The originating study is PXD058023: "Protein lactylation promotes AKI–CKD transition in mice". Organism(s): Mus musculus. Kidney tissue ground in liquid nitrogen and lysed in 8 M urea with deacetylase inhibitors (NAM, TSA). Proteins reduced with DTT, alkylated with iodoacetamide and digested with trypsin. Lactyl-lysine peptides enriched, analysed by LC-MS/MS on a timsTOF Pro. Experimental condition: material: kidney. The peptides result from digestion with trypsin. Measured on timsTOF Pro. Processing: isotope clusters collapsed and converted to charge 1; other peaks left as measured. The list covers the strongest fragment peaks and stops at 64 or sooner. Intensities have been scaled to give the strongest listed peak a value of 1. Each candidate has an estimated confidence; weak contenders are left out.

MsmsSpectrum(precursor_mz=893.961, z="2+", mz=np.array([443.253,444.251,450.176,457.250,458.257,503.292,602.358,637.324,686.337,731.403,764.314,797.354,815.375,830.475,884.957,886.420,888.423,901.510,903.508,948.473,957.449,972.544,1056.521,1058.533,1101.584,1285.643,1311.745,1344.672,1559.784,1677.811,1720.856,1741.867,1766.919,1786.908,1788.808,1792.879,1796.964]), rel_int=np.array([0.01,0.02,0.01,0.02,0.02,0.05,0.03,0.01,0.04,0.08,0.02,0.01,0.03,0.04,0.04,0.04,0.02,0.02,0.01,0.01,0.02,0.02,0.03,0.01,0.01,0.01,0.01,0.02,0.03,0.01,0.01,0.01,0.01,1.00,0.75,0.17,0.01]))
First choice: K[Lactyl]EIDQEAAVEVSQLR, high, 90%
Share of listed intensity explained: 55% | Bonds covered: 8 of 14 | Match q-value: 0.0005 | Neutral mass: 1785.907 Da
Annotation: 443.25 b3 | 503.29 y4 | 602.36 y5 | 686.34 b5 | 731.40 y6 | 797.35 b6-H2O | 815.38 b6 | 830.48 y7 | 884.96 precursor-H2O++ | 886.42 b7 | 901.51 y8 | 957.45 b8 | 972.54 y9 | 1056.52 b9 | 1101.58 y10 | 1344.67 y12 | 1786.91 precursor